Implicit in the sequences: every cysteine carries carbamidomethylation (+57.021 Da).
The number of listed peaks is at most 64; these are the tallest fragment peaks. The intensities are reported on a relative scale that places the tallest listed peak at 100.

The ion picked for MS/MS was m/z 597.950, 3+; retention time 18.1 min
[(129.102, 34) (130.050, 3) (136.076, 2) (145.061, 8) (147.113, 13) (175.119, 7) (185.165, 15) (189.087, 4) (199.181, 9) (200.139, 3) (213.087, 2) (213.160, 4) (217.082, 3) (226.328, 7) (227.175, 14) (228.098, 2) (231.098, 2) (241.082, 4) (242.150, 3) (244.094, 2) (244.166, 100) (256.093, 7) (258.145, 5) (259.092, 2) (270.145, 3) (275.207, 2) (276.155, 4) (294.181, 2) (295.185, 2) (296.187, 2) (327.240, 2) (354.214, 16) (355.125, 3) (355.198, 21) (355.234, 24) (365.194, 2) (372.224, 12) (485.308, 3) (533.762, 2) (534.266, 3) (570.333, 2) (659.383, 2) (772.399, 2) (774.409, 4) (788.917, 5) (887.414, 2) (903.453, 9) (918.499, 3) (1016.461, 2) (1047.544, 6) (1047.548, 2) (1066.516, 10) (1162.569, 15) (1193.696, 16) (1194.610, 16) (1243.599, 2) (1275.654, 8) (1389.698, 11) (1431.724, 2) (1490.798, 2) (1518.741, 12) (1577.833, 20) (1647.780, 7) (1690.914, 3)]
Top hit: GSEENLDETREQKEK (99%)
Formula: C71H118N22O32
Intensity explained: 25%
Backbone bonds with an ion: 9 of 14
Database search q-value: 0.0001
Precursor neutral mass: 1790.828 Da
Assigned peaks: 129.102 [y1-H2O], 1162.569 [y9], 147.113 [y1], 1518.741 [y12], 1389.698 [y11], 145.061 [b2], 1275.654 [y10], 256.093 [b3-H2O], 1647.780 [y13], 1047.544 [y8], 258.145 [y2-H2O], 276.155 [y2], 918.499 [y7]
Likely also present: KYEDEINKR/2 at m/z 597.81, with 175.119 [y1], 659.383 [y5], 774.409 [y6], 903.453 [y7], 1066.516 [y8]

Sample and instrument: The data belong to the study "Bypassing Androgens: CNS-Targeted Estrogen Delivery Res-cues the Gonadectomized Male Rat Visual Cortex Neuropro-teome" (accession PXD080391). Sampled organism(s): Rattus norvegicus. Visual cortex homogenized in 8 M urea, reduced, alkylated, trypsin digested, C18 cleanup; nanoLC on PepMap Neo C18 with Orbitrap Exploris 480, positive mode, DDA (90 min gradient) and DIA (60 min, variable 8 m/z windows). Experimental condition: strain: Brown Norway; material: visual cortex. The proteins were cleaved with trypsin. MS instrument: Orbitrap Exploris 480.